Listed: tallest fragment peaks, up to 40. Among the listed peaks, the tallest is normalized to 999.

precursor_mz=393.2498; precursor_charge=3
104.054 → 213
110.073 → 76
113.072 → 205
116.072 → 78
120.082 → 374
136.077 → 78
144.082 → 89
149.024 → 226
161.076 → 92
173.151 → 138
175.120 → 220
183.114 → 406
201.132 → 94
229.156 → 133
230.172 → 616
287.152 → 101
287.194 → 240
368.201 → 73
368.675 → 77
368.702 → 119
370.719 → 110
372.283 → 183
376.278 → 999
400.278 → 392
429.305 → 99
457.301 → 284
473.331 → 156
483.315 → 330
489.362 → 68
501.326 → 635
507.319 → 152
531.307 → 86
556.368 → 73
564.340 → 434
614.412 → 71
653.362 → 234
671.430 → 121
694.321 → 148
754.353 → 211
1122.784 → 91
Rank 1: [+229.1629]-GLTLGMK[+229.1629] (0.99)
Formula: C47[13C]8H98N10[15N]2O13S
Error: -2.6 ppm
Matched intensity: 53%
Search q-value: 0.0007
Protein match: DNA-directed RNA polymerase subunit alpha (rpoA, Q0K645)
Position in protein: 309-315
Taxon: Cupriavidus necator
Neutral mass: 1176.728 Da
Stretches of unproven order: none
What each peak is:
- Imm-M, 104.054
- tag ion, 230.172
- b1, 287.194
- a2, 372.283
- y1, 376.278
- b2, 400.278
- a3, 473.331
- b3-H2O, 483.315
- b3, 501.326
- y2, 507.319
- y3, 564.340
- b4, 614.412
- b5, 671.430

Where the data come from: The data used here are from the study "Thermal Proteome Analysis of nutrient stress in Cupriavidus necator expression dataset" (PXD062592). Sample origin: Cupriavidus necator H16. Digest: trypsin. Recorded on Q Exactive. Peaks come from MaxQuant's processed lists, in which most multiply charged fragments are given as 1+.